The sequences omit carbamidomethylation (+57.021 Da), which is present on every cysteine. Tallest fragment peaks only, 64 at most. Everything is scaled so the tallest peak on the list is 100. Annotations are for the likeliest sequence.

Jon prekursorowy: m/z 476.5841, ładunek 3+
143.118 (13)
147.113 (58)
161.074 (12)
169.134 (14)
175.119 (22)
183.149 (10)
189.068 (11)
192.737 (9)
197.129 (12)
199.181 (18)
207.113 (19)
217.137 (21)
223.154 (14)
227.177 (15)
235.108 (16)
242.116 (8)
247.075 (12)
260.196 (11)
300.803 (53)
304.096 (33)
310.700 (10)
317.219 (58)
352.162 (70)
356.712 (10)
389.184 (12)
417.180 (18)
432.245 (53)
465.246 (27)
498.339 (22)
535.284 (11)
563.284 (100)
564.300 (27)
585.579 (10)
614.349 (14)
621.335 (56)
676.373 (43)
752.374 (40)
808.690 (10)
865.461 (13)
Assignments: 563.284 is y5; 352.162 is b3; 147.113 is y1; 317.219 is y3; 621.335 is b6; 432.245 is y4; 676.373 is y6; 752.374 is b7; 304.096 is int(MDG); 465.246 is b4; 417.180 is int(LMDG); 865.461 is b8; 247.075 is int(MD); 161.074 is int(GM-CO); 260.196 is y2; 189.068 is int(GM)
Peptide: VDHIVGMLMDGLK 0.99
Modifications: none | Elemental formula: C62H106N16O18S2 | Theoretical neutral mass: 1426.7312 Da | Bonds covered: 9 of 12 | From protein: Ectonucleotide pyrophosphatase/phosphodiesterase family member 1 (Enpp1, Q924C3) | Species: Rattus norvegicus

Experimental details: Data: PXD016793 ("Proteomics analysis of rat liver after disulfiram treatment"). Sample from Rattus norvegicus. Conditions of this sample: strain: Sprague-Dawley; material: liver; treatment: disulfiram; dose: 100 mg/kg body weight; medium: standard diet; time: 12 weeks. Protein cleavage by trypsin. Spectra from Q Exactive, fragmentation method HCD.